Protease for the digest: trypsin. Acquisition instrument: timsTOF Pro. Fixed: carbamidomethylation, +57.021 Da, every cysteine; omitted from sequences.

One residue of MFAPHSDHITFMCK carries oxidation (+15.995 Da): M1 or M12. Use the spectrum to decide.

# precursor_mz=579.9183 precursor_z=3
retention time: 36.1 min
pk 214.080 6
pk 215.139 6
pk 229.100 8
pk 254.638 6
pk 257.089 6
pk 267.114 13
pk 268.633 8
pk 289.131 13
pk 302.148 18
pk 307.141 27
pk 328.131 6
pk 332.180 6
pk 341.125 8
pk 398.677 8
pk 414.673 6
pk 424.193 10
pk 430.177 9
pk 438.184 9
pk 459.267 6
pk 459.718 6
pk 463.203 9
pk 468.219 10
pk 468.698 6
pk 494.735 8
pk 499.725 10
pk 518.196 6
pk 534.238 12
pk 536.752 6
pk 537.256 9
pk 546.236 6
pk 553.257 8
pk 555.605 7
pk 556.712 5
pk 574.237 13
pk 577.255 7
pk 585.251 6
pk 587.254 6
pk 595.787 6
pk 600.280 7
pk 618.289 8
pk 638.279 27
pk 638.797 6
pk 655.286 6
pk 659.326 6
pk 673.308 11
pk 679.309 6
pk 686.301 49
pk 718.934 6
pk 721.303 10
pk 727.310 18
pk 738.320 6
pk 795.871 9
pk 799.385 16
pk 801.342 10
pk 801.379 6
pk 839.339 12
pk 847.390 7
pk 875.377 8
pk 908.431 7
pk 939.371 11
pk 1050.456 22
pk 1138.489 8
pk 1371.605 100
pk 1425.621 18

The site of modification is M1; the peptide is M[+15.9949]FAPHSDHITFMCK. The assignment to M1 agrees with y10++ at 638.279, y6 at 799.385 and b8 at 939.371, while the assignment to M12 does not.

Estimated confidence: high, 99%
Peak labels:
a2 267.11
y2-H2O 289.13
b3-CH4SO 302.15
y2 307.14
y3 438.18
y7-H2O++ 459.72
b4 463.20
precursor-NH3+++ 574.24
b10++ 577.26
y4 585.25
y10++ 638.28
y5 686.30
b7-CH4SO 738.32
y13++ 795.87
y6 799.39
b8-CH4SO 875.38
b8 939.37
y9 1138.49
y12-H2O 1425.62